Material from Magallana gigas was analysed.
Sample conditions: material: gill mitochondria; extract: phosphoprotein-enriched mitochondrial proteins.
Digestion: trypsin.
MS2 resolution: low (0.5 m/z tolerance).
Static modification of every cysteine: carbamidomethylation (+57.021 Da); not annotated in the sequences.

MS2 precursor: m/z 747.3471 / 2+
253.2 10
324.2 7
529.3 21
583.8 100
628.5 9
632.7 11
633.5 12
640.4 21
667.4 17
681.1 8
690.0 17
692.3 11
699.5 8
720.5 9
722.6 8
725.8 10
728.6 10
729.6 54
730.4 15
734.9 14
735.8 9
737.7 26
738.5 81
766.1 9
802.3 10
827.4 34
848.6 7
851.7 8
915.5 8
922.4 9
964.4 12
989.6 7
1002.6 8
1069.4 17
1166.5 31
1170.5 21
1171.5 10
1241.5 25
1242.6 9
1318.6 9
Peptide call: DHATFDDFVEGLK
Probability correct: 99%
Close rivals: none
PTMs: none | Formula: C67H96N16O23 | Calculated monoisotopic mass: 1492.6834 Da | Share of listed intensity explained: 33%
Fragment annotation:
253.2 10 b(2)
324.2 7 b(3)
529.3 21 ?
583.8 100 ?
628.5 9 ?
632.7 11 ?
633.5 12 ?
640.4 21 ?
667.4 17 ?
681.1 8 y(12)-H2O++
690.0 17 y(12)++
692.3 11 y(6)
699.5 8 ?
720.5 9 ?
722.6 8 ?
725.8 10 ?
728.6 10 ?
729.6 54 ?
730.4 15 ?
734.9 14 ?
735.8 9 ?
737.7 26 ?
738.5 81 precursor-H2O++
766.1 9 ?
802.3 10 b(7)
827.4 34 ?
848.6 7 ?
851.7 8 ?
915.5 8 ?
922.4 9 y(8)
964.4 12 ?
989.6 7 ?
1002.6 8 ?
1069.4 17 y(9)
1166.5 31 ?
1170.5 21 y(10)
1171.5 10 y(10) M+1
1241.5 25 y(11)
1242.6 9 y(11) M+1
1318.6 9 ?